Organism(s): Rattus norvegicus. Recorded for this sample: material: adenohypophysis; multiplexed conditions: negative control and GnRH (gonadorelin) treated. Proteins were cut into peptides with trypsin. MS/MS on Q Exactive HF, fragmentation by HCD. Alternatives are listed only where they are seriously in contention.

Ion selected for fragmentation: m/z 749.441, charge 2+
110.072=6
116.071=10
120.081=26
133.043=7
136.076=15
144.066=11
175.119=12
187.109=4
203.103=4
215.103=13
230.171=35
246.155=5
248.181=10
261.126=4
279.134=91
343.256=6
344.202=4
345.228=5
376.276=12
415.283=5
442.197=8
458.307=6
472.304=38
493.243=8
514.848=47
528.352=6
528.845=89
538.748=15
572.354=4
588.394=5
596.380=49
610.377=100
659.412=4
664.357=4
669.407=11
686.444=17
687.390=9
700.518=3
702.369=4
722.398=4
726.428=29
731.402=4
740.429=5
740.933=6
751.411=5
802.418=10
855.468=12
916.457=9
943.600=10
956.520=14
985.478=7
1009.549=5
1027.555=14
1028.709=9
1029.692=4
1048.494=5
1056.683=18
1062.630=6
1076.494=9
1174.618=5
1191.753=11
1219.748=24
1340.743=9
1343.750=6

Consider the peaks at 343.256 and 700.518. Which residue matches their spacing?
The spacing of 357.262 matches lysine (K) with a TMT 6/10/11-plex tag, whose residue mass is 357.258.

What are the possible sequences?
(tmt)-LK(tmt)ENLYPY
ID confidence: probable, 90%
Lower-ranked matches: nothing close

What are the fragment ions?
136.076 is immonium Y, 230.171 is cleaved tag, 261.126 is y2-H2O, 279.134 is y2, 343.256 is b1, 442.197 is y3, 472.304 is b4^2+, 528.845 is b5^2+, 610.377 is b6^2+, 700.518 is b2, 740.429 is p-H2O^2+, 740.933 is p-NH3^2+, 943.600 is b4, 1056.683 is b5, 1191.753 is a6, 1219.748 is b6

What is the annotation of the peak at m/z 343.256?
The signal at m/z 343.256 corresponds to b1, namely the first residue (L), charge 1+.

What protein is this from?
Vacuolar protein sorting-associated protein 45 (Vps45, O08700), residues 482 to 489.